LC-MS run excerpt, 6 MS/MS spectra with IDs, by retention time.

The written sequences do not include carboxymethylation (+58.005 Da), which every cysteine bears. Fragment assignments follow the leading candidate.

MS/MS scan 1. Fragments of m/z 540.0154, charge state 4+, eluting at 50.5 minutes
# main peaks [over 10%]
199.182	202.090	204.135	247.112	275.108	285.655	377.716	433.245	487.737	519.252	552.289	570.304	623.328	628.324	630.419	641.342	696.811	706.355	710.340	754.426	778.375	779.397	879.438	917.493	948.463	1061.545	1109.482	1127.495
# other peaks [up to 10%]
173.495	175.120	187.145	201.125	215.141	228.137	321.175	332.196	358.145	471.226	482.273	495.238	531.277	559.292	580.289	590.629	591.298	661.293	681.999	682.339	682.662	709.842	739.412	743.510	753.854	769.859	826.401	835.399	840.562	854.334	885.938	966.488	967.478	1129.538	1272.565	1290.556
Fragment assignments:
- 204.14: y2
- 332.20: y3
- 433.25: y4
- 570.30: y5
- 285.66: y5++
- 641.34: y6
- 321.18: y6++
- 754.43: y7
- 377.72: y7++
- 917.49: y8
- 1061.55: y10
- 531.28: y10++
- 709.84: y13++
- 778.38: y14++
- 519.25: y14+++
- 590.63: y16+++
- 628.32: y17+++
- 682.00: y18+++
- 275.11: b2
- 967.48: b8
- 552.29: y5-H2O
- 623.33: y6-H2O
- 769.86: y14-NH3++
- 826.40: y15-NH3++
- 471.23: b4-H2O
- 247.11: a2
- 187.15: int(LT-CO)
- 215.14: int(LT)
- 682.34: y18+++ M+1
Likeliest peptide: LCLTLHNNEGSYLAHTQGK [confident]
Mods: only the fixed ones
Precursor error: +0.2 ppm
Bonds covered: 14 of 18
Protein's organism: Mus musculus

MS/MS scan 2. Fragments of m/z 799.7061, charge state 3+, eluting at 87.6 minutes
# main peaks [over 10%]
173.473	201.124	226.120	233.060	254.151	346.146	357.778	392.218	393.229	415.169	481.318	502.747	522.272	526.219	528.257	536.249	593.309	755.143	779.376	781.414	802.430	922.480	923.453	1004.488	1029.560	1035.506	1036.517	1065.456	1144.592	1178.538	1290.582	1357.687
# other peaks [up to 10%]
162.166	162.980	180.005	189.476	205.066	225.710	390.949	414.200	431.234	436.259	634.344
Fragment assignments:
- 393.23: y3
- 522.27: y4
- 593.31: y5
- 779.38: y7
- 1004.49: y9
- 502.75: y9++
- 1290.58: y12
- 233.06: b2
- 346.15: b3
- 528.26: b5-H2O
- 205.07: a2
- 201.12: int(IS)
- 226.12: int(PQ)
Likeliest peptide: ACLISLGYDIGNDPQGEAEFAR [fairly confident]
Mods: only the fixed ones
Precursor error: +0.4 ppm
Bonds covered: 8 of 21
Protein's organism: Mus musculus

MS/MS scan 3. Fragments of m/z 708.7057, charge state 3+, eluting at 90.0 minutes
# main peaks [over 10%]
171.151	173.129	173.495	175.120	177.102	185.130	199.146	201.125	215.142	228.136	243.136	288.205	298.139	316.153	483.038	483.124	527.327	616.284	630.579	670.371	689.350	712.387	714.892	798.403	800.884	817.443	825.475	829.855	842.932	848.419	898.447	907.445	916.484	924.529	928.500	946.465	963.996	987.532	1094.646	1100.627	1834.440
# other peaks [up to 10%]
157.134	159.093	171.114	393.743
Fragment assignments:
- 175.12: y1
- 288.21: y2
- 712.39: y6
- 825.48: y7
- 924.53: y8
- 1094.65: y10
- 199.15: b2
- 798.40: y14-NH3++
- 898.45: y16-NH3++
- 171.15: a2
Likeliest peptide: VVIEACDELGIVLAHTDLR [fairly confident]
Mods: only the fixed ones
Precursor error: +0.9 ppm
Bonds covered: 7 of 18
Protein's organism: Mus musculus

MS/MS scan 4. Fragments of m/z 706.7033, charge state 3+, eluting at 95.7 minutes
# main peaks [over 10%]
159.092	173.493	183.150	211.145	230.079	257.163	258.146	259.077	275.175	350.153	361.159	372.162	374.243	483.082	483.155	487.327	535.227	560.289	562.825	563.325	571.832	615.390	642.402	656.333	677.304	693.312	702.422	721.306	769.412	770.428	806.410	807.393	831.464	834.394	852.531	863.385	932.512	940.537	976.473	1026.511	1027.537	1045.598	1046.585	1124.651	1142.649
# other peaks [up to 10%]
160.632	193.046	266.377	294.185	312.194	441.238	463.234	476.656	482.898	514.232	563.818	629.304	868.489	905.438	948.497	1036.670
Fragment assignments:
- 275.18: y2
- 374.24: y3
- 487.33: y4
- 615.39: y5
- 702.42: y6
- 831.46: y7
- 932.51: y8
- 1045.60: y9
- 1142.65: y10
- 571.83: y10++
- 514.23: b5
- 677.30: b6
- 863.39: b7
- 976.47: b8
- 257.16: y2-H2O
- 258.15: y2-NH3
- 1124.65: y10-H2O
- 562.83: y10-H2O++
- 563.33: y10-NH3++
- 183.15: int(LP-CO)
- 211.15: int(LP)
- 259.08: int(PC)
- 294.19: int(PLT-H2O)
- 312.19: int(PLT)
- 350.15: int(YW)
- 372.16: int(PCI)
- 441.24: int(PLTE)
- 535.23: int(PCIY)
- 560.29: int(YWLP)
- 656.33: int(PLTESQ)
- 721.31: int(PCIYW)
- 834.39: int(PCIYWL)
- 159.09: imm(W)
Likeliest peptide: AAPCIYWLPLTESQIVQK [confident]
Mods: only the fixed ones
Precursor error: +0.6 ppm
Bonds covered: 12 of 17
Protein's organism: Mus musculus

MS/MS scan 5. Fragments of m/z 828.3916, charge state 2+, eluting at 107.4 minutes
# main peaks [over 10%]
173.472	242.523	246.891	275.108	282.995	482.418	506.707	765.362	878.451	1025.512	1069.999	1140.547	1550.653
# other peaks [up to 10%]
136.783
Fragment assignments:
- 765.36: y6
- 878.45: y7
- 1025.51: y8
- 1140.55: y9
- 275.11: b2
Likeliest peptide: LCLQDFISCITQR [fairly confident]
Mods: only the fixed ones
Precursor error: -0.5 ppm
Bonds covered: 5 of 12
Protein's organism: Mus musculus

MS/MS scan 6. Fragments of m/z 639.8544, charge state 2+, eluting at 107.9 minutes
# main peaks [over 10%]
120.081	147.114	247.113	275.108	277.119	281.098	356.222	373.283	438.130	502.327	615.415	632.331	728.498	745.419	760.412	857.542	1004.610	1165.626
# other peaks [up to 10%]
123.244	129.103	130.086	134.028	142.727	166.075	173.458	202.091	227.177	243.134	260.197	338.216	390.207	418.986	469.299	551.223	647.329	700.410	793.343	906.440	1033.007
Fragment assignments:
- 147.11: y1
- 260.20: y2
- 373.28: y3
- 502.33: y4
- 615.42: y5
- 728.50: y6
- 857.54: y7
- 1004.61: y8
- 1165.63: y9
- 275.11: b2
- 551.22: b4
- 906.44: b7
- 129.10: y1-H2O
- 130.09: y1-NH3
- 247.11: a2
- 227.18: int(LL)
- 243.13: int(EL)
- 277.12: int(FE)
- 356.22: int(ELL)
- 390.21: int(FEL)
- 120.08: imm(F)
Likeliest peptide: ICFELLELLK [confident]
Mods: only the fixed ones
Precursor error: +0.1 ppm
Bonds covered: 9 of 9
Protein's organism: Mus musculus

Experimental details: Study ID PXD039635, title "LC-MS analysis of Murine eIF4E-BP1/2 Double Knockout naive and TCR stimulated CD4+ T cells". Derived from Mus musculus. Proteomes of naive CD4+ T cells from eIF4E-BP1/2 double knockout and wild type mice are compared before and after 48 h TCR stimulation. The design tests the effect of loss of the eIF4E-binding proteins and of T cell stimulation. Sorted naive CD4+ T cells lysed in RIPA, run into a stacking gel band, reduced, alkylated, trypsin digested; nanoLC (C18, 3 h gradient) on Orbitrap Fusion, HCD. Experimental condition: material: CD4+ T cells. Proteins were digested with trypsin. Tandem mass spectra were obtained on Orbitrap Fusion.